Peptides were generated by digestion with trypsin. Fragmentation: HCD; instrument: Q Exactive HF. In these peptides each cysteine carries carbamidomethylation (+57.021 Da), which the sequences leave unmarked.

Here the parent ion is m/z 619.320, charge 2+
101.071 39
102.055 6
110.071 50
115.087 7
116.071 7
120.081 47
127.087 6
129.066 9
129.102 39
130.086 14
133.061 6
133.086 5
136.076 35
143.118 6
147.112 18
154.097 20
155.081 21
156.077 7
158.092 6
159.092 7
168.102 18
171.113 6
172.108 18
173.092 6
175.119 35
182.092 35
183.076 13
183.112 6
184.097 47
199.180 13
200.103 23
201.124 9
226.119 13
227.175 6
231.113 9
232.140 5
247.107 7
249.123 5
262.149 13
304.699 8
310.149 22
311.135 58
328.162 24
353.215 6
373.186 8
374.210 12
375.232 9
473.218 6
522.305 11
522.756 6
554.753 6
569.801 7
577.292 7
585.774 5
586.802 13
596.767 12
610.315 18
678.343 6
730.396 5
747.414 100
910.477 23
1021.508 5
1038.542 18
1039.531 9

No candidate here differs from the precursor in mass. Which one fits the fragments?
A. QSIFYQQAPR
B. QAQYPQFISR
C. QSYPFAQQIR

B fits best.

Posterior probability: 99%
Assigned peaks: {"175.119": "y1", "262.149": "y2", "375.232": "y3", "522.305": "y4", "747.414": "y6", "374.210": "y6^2+", "910.477": "y7", "1038.542": "y8", "200.103": "b2", "328.162": "b3", "158.092": "y1-17", "1021.508": "y8-17", "182.092": "b2-18", "183.076": "b2-17", "310.149": "b3-18", "311.135": "b3-17", "473.218": "b4-18", "101.071": "a1", "172.108": "a2", "610.315": "p-18^2+", "183.112": "internal IS-18", "201.124": "internal IS", "226.119": "internal PQ", "373.186": "internal PQF", "120.081": "F immonium", "136.076": "Y immonium"}